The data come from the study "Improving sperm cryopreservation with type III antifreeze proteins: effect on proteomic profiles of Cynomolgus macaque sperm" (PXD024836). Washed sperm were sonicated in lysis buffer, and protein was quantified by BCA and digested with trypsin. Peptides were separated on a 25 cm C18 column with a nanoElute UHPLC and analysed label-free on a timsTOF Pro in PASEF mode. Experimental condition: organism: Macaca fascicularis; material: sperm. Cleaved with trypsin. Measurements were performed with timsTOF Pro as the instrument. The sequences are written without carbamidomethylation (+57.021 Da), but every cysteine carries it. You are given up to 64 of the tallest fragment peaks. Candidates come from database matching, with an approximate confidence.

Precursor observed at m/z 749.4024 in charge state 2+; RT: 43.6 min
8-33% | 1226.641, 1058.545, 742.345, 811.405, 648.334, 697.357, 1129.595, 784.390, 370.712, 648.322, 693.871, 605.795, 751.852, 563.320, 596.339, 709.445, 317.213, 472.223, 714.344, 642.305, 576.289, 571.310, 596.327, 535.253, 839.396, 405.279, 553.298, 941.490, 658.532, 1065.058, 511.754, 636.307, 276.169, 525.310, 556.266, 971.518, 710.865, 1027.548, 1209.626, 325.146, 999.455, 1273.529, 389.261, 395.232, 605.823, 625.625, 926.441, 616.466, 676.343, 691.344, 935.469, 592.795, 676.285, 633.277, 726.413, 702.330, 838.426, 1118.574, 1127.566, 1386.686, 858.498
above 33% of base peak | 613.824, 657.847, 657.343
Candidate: IASPASDFLAHIQK [99%]
Chemical formula: C68H108N18O20
Theoretical neutral mass: 1496.7987 Da
Explained intensity: 41%
Measured neutral mass: 1496.790 Da
Matched peaks: 525.310 -> y4 | 596.339 -> y5 | 709.445 -> y6 | 971.518 -> y8 | 1058.545 -> y9 | 1129.595 -> y10 | 1226.641 -> y11 | 613.824 -> y11^2+ | 657.343 -> y12^2+ | 642.305 -> b7 | 676.343 -> b13^2+ | 1209.626 -> y11-17 | 648.334 -> y12-18^2+ | 657.847 -> y12^2+ iso1